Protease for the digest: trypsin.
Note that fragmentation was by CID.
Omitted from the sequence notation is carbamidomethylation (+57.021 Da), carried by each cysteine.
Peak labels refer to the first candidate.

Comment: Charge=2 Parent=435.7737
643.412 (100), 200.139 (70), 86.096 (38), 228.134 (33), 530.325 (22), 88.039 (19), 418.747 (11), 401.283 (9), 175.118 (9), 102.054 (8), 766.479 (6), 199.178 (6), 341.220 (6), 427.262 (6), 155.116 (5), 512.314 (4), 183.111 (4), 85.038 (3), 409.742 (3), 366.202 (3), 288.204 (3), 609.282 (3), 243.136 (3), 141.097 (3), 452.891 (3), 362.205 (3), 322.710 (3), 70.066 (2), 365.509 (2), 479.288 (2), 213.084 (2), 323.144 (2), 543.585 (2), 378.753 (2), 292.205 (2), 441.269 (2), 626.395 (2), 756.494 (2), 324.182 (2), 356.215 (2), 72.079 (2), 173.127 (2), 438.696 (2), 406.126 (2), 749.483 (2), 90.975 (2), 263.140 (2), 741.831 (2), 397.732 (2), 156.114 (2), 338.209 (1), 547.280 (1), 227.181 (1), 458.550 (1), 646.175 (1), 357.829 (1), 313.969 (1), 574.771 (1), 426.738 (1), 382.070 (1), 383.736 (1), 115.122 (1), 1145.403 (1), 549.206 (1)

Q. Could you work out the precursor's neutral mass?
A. From (m/z − 1.00728) × 2 we get 869.533 Da.

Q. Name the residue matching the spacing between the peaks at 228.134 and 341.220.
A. Delta = 113.086; match: leucine or isoleucine (L/I) (residue mass 113.084).

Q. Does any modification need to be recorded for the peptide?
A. Nope.

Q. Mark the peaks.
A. 175.118 = y1 | 288.204 = y2 | 401.283 = y3 | 530.325 = y4 | 643.412 = y5 | 756.494 = y6 | 378.753 = y6^2 | 228.134 = b2 | 341.220 = b3 | 512.314 = y4-H2O | 626.395 = y5-NH3 | 200.139 = a2 | 427.262 = precursor-NH3^2 | 338.209 = ILE-H2O internal | 356.215 = ILE internal | 86.096 = immonium L/I | 102.054 = immonium E

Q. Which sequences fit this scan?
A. NILELIR
Conf.: fairly confident